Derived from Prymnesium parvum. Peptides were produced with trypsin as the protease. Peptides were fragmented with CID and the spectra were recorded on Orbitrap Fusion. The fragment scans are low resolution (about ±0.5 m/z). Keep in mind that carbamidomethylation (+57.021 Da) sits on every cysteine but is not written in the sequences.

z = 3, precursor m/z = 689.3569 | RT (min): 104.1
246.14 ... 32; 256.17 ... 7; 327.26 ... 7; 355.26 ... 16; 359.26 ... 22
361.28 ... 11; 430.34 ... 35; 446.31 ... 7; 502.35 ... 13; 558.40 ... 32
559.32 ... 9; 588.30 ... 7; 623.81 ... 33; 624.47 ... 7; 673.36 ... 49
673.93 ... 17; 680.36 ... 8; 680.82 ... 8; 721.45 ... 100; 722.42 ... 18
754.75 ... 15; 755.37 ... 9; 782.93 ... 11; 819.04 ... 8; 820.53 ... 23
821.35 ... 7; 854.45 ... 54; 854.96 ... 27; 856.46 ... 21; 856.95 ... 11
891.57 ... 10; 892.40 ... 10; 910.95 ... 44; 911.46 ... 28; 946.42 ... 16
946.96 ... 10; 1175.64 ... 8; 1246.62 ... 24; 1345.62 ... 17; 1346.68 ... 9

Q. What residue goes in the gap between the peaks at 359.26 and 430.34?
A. Gap: 71.08 | Match: alanine (A) | Residue mass: 71.04

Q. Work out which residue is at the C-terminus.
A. R, that is, arginine.

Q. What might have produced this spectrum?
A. ALAVFGGTGGTGGEAVYQALAR
Confidence: 99%

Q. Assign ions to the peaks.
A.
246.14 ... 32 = y2; 256.17 ... 7 = b3; 327.26 ... 7 = a4; 355.26 ... 16 = b4; 359.26 ... 22 = y3
361.28 ... 11 = y6^2; 430.34 ... 35 = y4; 446.31 ... 7 = y8^2; 502.35 ... 13 = b5; 558.40 ... 32 = y5
559.32 ... 9 = none; 588.30 ... 7 = none; 623.81 ... 33 = b15^2; 624.47 ... 7 = none; 673.36 ... 49 = b16^2
673.93 ... 17 = none; 680.36 ... 8 = none; 680.82 ... 8 = none; 721.45 ... 100 = y6; 722.42 ... 18 = y6+i
754.75 ... 15 = none; 755.37 ... 9 = b17^2; 782.93 ... 11 = y17^2; 819.04 ... 8 = b18^2; 820.53 ... 23 = y7
821.35 ... 7 = y7+i; 854.45 ... 54 = b19^2; 854.96 ... 27 = none; 856.46 ... 21 = y18^2; 856.95 ... 11 = none
891.57 ... 10 = y8; 892.40 ... 10 = none; 910.95 ... 44 = b20^2; 911.46 ... 28 = none; 946.42 ... 16 = b21^2
946.96 ... 10 = none; 1175.64 ... 8 = b14; 1246.62 ... 24 = b15; 1345.62 ... 17 = b16; 1346.68 ... 9 = b16+i

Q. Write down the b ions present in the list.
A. b3, b4, b5, b14, b15, b16, b17, b18, b19, b20 and b21.